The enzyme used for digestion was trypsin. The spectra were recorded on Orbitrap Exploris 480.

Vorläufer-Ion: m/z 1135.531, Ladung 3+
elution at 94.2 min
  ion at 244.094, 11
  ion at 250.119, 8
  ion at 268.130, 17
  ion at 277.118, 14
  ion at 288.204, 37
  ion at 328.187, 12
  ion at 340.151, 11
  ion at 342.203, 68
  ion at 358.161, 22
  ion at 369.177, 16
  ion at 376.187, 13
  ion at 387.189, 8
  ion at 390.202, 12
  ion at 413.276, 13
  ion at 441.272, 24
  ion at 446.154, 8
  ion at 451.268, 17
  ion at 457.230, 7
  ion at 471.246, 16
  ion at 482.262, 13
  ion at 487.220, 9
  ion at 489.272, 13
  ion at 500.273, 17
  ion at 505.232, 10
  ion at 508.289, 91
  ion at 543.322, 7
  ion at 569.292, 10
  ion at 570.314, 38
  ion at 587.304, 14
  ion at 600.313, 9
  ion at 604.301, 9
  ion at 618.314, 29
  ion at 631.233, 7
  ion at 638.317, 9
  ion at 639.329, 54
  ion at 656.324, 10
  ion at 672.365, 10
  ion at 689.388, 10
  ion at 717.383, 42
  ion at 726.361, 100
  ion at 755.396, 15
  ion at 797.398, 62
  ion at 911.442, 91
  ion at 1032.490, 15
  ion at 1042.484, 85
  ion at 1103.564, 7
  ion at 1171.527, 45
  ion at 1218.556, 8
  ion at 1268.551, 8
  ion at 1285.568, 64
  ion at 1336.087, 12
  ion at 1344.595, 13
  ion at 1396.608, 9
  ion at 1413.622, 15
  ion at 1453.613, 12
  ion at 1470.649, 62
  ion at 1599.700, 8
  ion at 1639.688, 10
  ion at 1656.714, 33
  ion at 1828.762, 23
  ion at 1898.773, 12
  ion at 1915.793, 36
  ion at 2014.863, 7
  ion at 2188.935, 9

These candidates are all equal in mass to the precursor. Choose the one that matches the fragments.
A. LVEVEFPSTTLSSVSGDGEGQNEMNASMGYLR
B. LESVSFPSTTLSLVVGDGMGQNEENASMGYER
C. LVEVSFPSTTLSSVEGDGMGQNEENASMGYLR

Option A. Matches among the b and y ions: 24 for A, 0 for B and 12 for C.

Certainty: 99%
Peak assignments: {"726.36": "y(6)", "911.44": "y(8)", "508.29": "y(4)", "1042.48": "y(9)", "342.20": "b(3)", "1285.57": "y(11)", "1470.65": "y(13)", "797.40": "y(7)", "639.33": "y(5)", "1171.53": "y(10)", "717.38": "b(6)", "570.31": "b(5)", "288.20": "y(2)", "1915.79": "y(18)", "1656.71": "y(15)", "441.27": "b(4)", "1828.76": "y(17)", "358.16": "int. EVE", "451.27": "y(3)", "500.27": "int. PSTTL", "1413.62": "y(12)", "277.12": "int. EF", "587.30": "int. PSTTLS", "1344.60": "y(26)++", "376.19": "int. VEF", "413.28": "a(4)", "1898.77": "y(18)-NH3", "1453.61": "y(13)-NH3", "390.20": "y(7)-H2O++", "1336.09": "y(26)-NH3++", "328.19": "int. VEV", "244.09": "int. NE", "340.15": "int. EVE-H2O", "505.23": "int. EVEF", "689.39": "a(6)", "1639.69": "y(15)-NH3", "1396.61": "y(12)-NH3", "2188.94": "y(21)", "1268.55": "y(11)-NH3", "1599.70": "y(14)", "387.19": "int. PSTT", "2014.86": "y(19)", "1103.56": "b(10)", "457.23": "int. VEVE"}